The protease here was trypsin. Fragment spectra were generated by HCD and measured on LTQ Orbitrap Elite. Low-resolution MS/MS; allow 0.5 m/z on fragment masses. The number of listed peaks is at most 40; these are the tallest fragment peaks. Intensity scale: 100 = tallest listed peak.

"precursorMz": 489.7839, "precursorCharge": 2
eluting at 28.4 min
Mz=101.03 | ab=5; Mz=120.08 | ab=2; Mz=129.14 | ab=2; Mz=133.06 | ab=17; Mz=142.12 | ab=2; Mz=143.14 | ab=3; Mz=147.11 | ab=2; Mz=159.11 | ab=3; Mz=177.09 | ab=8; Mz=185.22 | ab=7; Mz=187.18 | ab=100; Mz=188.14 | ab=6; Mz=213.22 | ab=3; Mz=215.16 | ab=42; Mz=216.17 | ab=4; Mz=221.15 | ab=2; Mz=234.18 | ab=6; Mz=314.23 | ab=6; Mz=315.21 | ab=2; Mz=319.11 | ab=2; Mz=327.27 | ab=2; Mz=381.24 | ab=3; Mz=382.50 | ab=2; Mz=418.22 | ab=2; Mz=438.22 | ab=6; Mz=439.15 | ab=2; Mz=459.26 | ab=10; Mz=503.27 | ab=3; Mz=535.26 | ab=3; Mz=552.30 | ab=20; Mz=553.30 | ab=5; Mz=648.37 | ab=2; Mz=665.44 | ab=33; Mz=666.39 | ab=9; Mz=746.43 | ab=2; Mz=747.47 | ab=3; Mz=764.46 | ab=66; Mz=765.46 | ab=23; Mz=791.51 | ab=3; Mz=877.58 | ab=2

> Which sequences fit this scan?
TLVINGFSK
How sure: firm

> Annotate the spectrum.
* 120.08 = imm F
* 129.14 = y1-H2O
* 147.11 = y1
* 187.18 = a2
* 215.16 = b2
* 234.18 = y2
* 314.23 = b3
* 381.24 = y3
* 438.22 = y4
* 439.15 = y4 13C
* 535.26 = y5-NH3
* 552.30 = y5
* 553.30 = y5 13C
* 648.37 = y6-NH3
* 665.44 = y6
* 666.39 = y6 13C
* 746.43 = y7-H2O
* 747.47 = y7-NH3
* 764.46 = y7
* 765.46 = y7 13C
* 877.58 = y8